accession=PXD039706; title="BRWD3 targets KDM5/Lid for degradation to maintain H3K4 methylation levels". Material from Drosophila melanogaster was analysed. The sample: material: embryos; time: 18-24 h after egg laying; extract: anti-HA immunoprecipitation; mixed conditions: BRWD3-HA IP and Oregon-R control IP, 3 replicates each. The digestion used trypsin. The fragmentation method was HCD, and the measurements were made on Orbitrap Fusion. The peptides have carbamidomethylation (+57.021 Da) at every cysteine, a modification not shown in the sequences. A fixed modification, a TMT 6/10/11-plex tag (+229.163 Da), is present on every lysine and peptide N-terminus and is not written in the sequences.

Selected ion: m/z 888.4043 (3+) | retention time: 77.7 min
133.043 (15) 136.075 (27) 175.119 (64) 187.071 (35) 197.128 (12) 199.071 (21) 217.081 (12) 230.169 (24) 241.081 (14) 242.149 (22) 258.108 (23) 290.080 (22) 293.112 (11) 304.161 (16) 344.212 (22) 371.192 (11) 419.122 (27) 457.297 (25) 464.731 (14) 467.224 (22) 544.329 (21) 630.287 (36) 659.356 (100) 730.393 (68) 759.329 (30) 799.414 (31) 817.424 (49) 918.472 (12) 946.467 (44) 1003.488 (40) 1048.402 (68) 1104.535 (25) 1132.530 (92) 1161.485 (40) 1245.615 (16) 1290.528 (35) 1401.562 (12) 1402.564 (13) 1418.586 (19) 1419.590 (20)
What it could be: {"NLSDASEGELQEICEEYYER": "99%"}
Elemental formula: C109[13C]4H172N27[15N]O44S
Monoisotopic mass: 2662.1907 Da
Explained intensity: 97%
Bonds covered: 18 of 19
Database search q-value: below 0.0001
Protein: Troponin I (wupA, P36188)
Location: 144-163
Organism: Drosophila melanogaster
Observed mass: 2662.191 Da
Fragment annotation: 659.356 b4; 1132.530 b9; 1048.402 y7; 730.393 b5; 175.119 y1; 817.424 b6; 946.467 b7; 1003.488 b8; 1161.485 y8; 630.287 y4; 1290.528 y9; 187.071 internal-DA; 799.414 b6-H2O; 759.329 y5; 136.075 imm Y; 419.122 internal-CEE; 1104.535 a9; 457.297 b2; 230.169 whole tag; 258.108 internal-QE; 344.212 b1; 467.224 y3; 242.149 internal-LQ; 290.080 internal-CE; 544.329 b3; 199.071 internal-SE-H2O; 1419.590 y10 13C; 1418.586 y10; 1245.615 b10; 304.161 y2; 133.043 imm C(cam); 1402.564 y10-NH3 13C; 1401.562 y10-NH3; 217.081 internal-SE; 918.472 a7; 371.192 internal-ELQ; 293.112 internal-EY